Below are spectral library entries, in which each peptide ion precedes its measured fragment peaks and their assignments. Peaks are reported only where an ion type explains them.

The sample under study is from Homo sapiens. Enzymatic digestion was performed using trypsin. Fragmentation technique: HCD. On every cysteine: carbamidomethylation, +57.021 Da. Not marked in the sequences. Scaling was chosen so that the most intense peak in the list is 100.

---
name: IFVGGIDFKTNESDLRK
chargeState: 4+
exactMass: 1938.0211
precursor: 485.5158
peak_list:
  - [120.082, 100, "F immonium"]
  - [790.411, 79, "y14^2"]
  - [233.166, 68, "a2"]
  - [962.495, 47, "y8"]
  - [416.298, 44, "y3"]
  - [129.103, 36, "y1-H2O"]
  - [261.162, 27, "b2"]
  - [619.331, 19, "y10^2"]
  - [677.351, 18, "y11^2 13C"]
  - [676.847, 15, "y11^2"]
  - [861.448, 14, "y7"]
  - [761.892, 14, "y13^2"]
  - [545.798, 12, "y9^2"]
  - [276.173, 9, "int(FK)"]
  - [157.098, 9, "int(VG)"]
  - [214.120, 7, "int(VGG)"]
Certainty: 99%